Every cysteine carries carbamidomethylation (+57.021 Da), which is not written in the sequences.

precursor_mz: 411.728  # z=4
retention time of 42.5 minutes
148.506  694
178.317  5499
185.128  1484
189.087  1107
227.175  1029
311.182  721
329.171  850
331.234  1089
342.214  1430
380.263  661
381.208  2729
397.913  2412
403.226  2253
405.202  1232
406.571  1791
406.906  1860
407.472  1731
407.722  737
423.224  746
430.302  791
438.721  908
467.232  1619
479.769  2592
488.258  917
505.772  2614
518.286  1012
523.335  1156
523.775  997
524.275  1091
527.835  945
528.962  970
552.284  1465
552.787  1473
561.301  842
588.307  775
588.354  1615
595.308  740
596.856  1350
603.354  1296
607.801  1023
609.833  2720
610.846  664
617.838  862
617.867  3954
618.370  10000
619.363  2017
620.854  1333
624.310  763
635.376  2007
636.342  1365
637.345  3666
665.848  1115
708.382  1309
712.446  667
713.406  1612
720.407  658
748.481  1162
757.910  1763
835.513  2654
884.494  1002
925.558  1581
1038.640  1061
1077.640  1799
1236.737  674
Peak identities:
331.234 → y(3)+ +ALK
430.302 → y(4)+ +V
712.446 → z(7)+
884.494 → z(9)+ +DG
620.854 → z(12)++ +LDK
607.801 → b(11)++
405.202 → c(3)+ +ACR
518.286 → c(4)+ +L
381.208 → c(6)++ +DK
438.721 → c(7)++ +D
467.232 → c(8)++ +G
523.775 → c(9)++ +L
552.284 → c(10)++ +G
665.848 → c(12)++ +QV
757.910 → c(14)++ +AL
407.472 → precursor-NH3++++
407.722 → precursor-NH3++++ isotope
524.275 → c(9)++ isotope
552.787 → c(10)++ isotope
Proposed sequence: ACRLDKDGLGQVALK
Certainty: 0.50
Runners-up: ACRLDKDGLGQVAIK (prob. 0.50)
Observed mass: 1642.883 Da

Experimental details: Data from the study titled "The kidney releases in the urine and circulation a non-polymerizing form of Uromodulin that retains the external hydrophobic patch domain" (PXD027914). Sample details: organism: Homo sapiens; method: Orbitrap Fusion Lumos, trypsin digest, EThcD. The protease used was trypsin. For these spectra the fragmentation method was EThcD.